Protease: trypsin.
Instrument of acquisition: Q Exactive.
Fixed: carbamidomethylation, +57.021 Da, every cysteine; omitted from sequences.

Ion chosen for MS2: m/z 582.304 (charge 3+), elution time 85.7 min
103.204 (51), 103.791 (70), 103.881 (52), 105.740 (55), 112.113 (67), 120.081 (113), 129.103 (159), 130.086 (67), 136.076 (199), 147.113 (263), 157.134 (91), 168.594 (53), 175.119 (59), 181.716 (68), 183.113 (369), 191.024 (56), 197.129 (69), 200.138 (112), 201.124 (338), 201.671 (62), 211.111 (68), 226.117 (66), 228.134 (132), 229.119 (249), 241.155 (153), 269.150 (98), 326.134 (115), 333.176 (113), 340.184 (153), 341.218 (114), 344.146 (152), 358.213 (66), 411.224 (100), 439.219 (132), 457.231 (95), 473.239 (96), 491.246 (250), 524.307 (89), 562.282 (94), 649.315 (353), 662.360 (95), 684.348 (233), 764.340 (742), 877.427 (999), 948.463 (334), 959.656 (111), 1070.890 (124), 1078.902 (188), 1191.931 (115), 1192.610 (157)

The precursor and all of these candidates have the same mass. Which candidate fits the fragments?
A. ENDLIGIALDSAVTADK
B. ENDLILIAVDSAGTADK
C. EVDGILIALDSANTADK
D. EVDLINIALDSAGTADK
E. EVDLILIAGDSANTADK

(D)
Matched b and y fragment ions: 2 for A, 6 for B, 4 for C, 13 for D and 5 for E.

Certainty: 99%
Fragment matches:
mz,ion
147.113,y1
333.176,y3
491.246,y5
562.282,y6
649.315,y7
764.340,y8
877.427,y9
439.219,y9^2
948.463,y10
229.119,b2
344.146,b3
457.231,b4
684.348,b6
129.103,y1-18
130.086,y1-17
473.239,y5-18
211.111,b2-18
326.134,b3-18
201.124,a2
200.138,internal IN-28
228.134,internal IN
341.218,internal LIN